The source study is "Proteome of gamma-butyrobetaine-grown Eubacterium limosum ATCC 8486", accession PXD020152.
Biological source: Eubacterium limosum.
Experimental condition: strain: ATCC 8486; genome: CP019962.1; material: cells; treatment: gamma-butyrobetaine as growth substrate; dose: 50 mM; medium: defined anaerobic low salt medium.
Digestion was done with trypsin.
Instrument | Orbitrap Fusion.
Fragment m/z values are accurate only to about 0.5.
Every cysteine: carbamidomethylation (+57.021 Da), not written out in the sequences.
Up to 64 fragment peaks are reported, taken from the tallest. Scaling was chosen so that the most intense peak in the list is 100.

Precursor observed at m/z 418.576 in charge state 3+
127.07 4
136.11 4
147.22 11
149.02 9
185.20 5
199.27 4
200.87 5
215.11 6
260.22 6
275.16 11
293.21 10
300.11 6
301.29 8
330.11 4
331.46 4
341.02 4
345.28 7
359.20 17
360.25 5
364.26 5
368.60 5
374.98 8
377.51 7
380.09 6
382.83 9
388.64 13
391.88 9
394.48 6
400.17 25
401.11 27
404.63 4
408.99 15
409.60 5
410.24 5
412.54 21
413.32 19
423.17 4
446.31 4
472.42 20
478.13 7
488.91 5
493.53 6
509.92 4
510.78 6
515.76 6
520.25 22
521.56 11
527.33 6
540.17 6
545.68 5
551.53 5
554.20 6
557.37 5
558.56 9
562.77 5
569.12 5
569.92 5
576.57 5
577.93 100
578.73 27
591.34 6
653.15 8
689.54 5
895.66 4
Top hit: VDKYFELVLK (99%)
Modified residues: none
Molecular formula: C61H96N12O16
Calculated mass: 1252.7067 Da
Organism: Eubacterium limosum
Precursor neutral mass: 1252.706 Da
Stretches of unproven order: K3-Y4
Ion assignments:
- imm(Y), 136.11
- y1+, 147.22
- b2+, 215.11
- y2+, 260.22
- y5++, 301.29
- y3+, 359.20
- y3+ 13C, 360.25
- y6++, 374.98
- b6-H2O++, 382.83
- b6++, 391.88
- parent-H2O+++, 412.54
- y4+, 472.42
- y8++, 520.25
- y9++, 577.93